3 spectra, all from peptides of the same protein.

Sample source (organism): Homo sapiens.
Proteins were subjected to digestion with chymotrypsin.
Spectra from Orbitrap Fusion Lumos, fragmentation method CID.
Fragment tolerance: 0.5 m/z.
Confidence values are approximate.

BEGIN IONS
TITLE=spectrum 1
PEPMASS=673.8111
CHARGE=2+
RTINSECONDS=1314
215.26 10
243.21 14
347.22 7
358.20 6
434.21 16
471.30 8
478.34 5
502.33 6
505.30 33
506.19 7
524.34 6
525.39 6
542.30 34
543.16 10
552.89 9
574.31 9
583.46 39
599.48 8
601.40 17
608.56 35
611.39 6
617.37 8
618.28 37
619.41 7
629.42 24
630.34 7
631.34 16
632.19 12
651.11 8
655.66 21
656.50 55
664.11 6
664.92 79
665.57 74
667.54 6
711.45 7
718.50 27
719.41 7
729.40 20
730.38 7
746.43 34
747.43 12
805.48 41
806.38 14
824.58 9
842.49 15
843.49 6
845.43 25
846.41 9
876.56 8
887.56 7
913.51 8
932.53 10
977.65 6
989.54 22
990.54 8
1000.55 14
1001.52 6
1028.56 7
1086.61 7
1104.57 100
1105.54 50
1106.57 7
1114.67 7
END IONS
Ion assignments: {"a2": 215.26, "b2": 243.21, "b3": 358.20, "y3": 434.21, "b5": 502.33, "y4": 505.30, "y4 isotope": 506.19, "y10 2+": 552.89, "b11 2+": 583.46, "b6": 601.40, "y11 2+": 617.37, "y5": 618.28, "y5 isotope": 619.41, "precursor-H2O 2+": 664.92, "b7-H2O": 711.45, "b7": 729.40, "b7 isotope": 730.38, "y6": 746.43, "y6 isotope": 747.43, "b8-H2O": 824.58, "b8": 842.49, "b8 isotope": 843.49, "y7": 845.43, "y7 isotope": 846.41, "b9": 913.51, "y8": 932.53, "y9": 989.54, "y9 isotope": 990.54, "a10": 1000.55, "b10": 1028.56, "y10-H2O": 1086.61, "y10": 1104.57, "y10 isotope": 1105.54}
Hits:
  IEDGSVQLADHY 99%

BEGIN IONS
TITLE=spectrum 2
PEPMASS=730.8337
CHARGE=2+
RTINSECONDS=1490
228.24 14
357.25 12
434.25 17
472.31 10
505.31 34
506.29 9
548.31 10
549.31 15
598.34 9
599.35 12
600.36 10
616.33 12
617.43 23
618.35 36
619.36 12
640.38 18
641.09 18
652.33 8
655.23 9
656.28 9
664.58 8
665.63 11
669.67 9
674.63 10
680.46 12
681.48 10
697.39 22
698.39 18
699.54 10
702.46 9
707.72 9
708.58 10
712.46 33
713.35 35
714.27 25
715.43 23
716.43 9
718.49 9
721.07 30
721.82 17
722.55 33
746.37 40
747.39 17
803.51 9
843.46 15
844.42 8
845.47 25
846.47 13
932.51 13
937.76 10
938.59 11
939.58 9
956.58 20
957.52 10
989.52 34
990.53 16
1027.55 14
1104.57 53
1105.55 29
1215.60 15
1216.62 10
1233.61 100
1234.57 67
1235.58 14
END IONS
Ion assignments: {"b2": 228.24, "b3": 357.25, "y3": 434.25, "b4": 472.31, "y4": 505.31, "y4 isotope": 506.29, "b6-H2O": 598.34, "b6-NH3": 599.35, "b6": 616.33, "y11 2+": 617.43, "y5": 618.35, "y5 isotope": 619.36, "b7-H2O": 697.39, "y6": 746.37, "y6 isotope": 747.39, "b8": 843.46, "b8 isotope": 844.42, "y7": 845.47, "y7 isotope": 846.47, "y8": 932.51, "b9-H2O": 938.59, "b9": 956.58, "b9 isotope": 957.52, "y9": 989.52, "y9 isotope": 990.53, "b10": 1027.55, "y10": 1104.57, "y10 isotope": 1105.55, "y11-H2O": 1215.60, "y11": 1233.61, "y11 isotope": 1234.57}
Hits:
  NIEDGSVQLADHY 99%

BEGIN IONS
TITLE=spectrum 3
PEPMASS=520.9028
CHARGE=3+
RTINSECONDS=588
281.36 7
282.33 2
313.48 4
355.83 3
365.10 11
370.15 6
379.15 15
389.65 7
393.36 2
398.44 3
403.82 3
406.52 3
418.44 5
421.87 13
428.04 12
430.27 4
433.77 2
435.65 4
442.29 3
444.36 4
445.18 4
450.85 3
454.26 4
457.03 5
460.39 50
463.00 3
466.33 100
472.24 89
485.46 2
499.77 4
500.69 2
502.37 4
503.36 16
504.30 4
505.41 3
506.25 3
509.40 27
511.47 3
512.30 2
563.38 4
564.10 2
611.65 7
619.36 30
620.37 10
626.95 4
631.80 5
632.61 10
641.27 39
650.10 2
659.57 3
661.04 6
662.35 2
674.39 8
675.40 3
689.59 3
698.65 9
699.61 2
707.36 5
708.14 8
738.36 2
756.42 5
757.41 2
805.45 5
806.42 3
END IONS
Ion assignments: {"b6 2+ or a3": 379.15, "b11 3+": 466.33, "b5": 619.36, "b5 isotope": 620.37, "b10 2+": 641.27, "y5": 674.39, "y5 isotope": 675.40, "b11 2+": 698.65, "b6": 756.42, "b6 isotope": 757.41, "y6": 805.45, "y6 isotope": 806.42}
Hits:
  SRYPDHMKQHDF 99%

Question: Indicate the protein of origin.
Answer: Green fluorescent protein (GFP, P42212, Aequorea victoria).

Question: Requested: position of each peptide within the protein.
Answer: SRYPDHMKQHDF (72-83), NIEDGSVQLADHY (170-182), IEDGSVQLADHY (171-182).

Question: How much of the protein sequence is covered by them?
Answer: Of 238 residues, they cover 25 (11%).